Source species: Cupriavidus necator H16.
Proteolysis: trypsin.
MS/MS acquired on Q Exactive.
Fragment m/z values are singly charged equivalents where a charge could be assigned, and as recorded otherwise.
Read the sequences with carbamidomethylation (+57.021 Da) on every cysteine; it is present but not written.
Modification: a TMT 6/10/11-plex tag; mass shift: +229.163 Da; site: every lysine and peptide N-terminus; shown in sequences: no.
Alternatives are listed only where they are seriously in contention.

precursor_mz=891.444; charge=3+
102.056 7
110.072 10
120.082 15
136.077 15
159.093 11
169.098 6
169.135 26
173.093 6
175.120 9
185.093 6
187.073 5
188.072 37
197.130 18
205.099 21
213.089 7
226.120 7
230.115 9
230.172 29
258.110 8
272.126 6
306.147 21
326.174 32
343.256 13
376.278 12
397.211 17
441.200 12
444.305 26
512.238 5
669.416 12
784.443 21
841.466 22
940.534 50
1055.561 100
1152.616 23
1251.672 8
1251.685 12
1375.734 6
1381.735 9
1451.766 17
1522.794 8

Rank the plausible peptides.
1) ITPQDGVDPVEAAAAVAGESSTATW (confidence 99%)

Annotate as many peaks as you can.
1055.561: b8
940.534: b7
326.174: PVE internal
230.172: cleaved tag
444.305: b2
169.135: PV-CO internal
1152.616: b9
841.466: b6
784.443: b5
205.099: y1
306.147: y2
197.130: PV internal
1451.766: b12
397.211: PVEA internal
343.256: b1
669.416: b4
441.200: DPVE internal
159.093: W immonium
258.110: AGE internal
1522.794: b13
213.089: DP internal
102.056: E immonium
226.120: PQ internal
185.093: DP-CO internal
272.126: DGV internal
173.093: TA internal
187.073: GE internal

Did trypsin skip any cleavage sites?
None were missed.